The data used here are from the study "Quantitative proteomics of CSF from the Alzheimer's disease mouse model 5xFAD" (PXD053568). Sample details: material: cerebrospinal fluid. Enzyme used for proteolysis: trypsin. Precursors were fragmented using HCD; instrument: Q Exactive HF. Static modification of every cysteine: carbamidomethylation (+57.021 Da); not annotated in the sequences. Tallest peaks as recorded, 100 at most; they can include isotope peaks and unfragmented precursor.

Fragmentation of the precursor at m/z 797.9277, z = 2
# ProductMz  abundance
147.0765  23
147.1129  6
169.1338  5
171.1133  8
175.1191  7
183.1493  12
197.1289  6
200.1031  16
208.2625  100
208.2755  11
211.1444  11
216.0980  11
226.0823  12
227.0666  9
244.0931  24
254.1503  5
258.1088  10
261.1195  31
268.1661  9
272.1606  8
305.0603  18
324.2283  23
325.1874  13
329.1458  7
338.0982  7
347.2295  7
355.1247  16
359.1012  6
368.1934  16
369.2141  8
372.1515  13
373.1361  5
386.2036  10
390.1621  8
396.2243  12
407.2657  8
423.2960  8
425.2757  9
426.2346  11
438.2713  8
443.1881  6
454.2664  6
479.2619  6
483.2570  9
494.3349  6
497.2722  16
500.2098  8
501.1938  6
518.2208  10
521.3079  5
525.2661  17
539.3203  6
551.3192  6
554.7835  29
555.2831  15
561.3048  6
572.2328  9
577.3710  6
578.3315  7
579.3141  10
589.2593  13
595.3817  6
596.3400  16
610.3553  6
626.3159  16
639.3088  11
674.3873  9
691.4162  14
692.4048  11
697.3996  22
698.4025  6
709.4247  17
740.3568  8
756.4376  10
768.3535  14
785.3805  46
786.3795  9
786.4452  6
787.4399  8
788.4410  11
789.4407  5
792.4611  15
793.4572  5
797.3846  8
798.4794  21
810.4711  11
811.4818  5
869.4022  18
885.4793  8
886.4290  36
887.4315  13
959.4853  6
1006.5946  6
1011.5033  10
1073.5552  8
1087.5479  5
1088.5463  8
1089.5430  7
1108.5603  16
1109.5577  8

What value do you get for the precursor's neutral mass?
Take the m/z, subtract 1.00728, multiply what remains by 2, and you get 1593.841 Da.

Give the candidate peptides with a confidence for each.
1) VATNPIITPVAQENQ (99%)

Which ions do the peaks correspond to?
y1 (147.08), b2 (171.11), y2-NH3 (244.09), b3-H2O (254.15), y2 (261.12), int. PVA (268.17), b3 (272.16), int. PII (324.23), int. NPI (325.19), int. AQE (329.15), b4-H2O (368.19), int. TPVA (369.21), y3-H2O (372.15), y3-NH3 (373.14), b4 (386.20), y3 (390.16), int. PVAQ (396.22), int. PIIT (425.28), int. TNPI (426.23), int. NPII (438.27), int. AQEN (443.19), b5 (483.26), y4-H2O (500.21), y4-NH3 (501.19), y4 (518.22), int. PVAQE (525.27), y5-NH3 (572.23), b6-H2O (578.33), b6-NH3 (579.31), y5 (589.26), b6 (596.34), int. PVAQEN (639.31), b7-H2O (691.42), b7-NH3 (692.40), b7 (709.42), y7-NH3 (768.35), y7 (785.38), y7 M+1 (786.38), b8-H2O (792.46), b8-H2O M+1 (793.46), b8 (810.47), b8 M+1 (811.48), y8-NH3 (869.40), y8 (886.43), y8 M+1 (887.43), b10 (1006.59)

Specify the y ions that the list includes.
y1, y2, y3, y4, y5, y7 and y8.

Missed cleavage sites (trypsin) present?
No site was missed.

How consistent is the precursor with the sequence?
The theoretical m/z is 797.9254, which gives an error of +2.9 ppm.